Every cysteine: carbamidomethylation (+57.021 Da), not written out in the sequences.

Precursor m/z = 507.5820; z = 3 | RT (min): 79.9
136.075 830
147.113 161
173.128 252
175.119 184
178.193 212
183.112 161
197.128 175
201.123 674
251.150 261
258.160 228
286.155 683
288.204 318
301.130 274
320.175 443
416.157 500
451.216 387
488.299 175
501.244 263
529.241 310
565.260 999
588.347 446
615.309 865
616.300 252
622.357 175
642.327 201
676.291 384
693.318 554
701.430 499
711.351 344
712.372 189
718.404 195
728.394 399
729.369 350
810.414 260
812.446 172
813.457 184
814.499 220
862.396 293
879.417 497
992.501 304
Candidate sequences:
* LDYHISVQNMMR[Methyl] - 0.70
* something else - 0.30
Observed mass: 1519.724 Da
Assignments: 136.075 imm(Y), 201.123 a2, 251.150 int. HI, 301.130 int. YH, 320.175 y2, 416.157 int. DYH, 451.216 y3, 501.244 a4, 529.241 b4, 565.260 y4, 642.327 b5, 676.291 y5-17, 693.318 y5, 711.351 b6-18, 810.414 b7-18, 862.396 y7-17, 879.417 y7, 992.501 y8

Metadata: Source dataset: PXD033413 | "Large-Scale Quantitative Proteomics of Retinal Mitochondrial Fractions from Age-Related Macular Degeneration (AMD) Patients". The sample was taken from Homo sapiens. Experimental condition: material: retinal pigment epithelium, organelle-enriched fraction; clinical group: early AMD (Minnesota Grading System stage 2). Proteins were digested with trypsin. Data were collected on Orbitrap Fusion Lumos.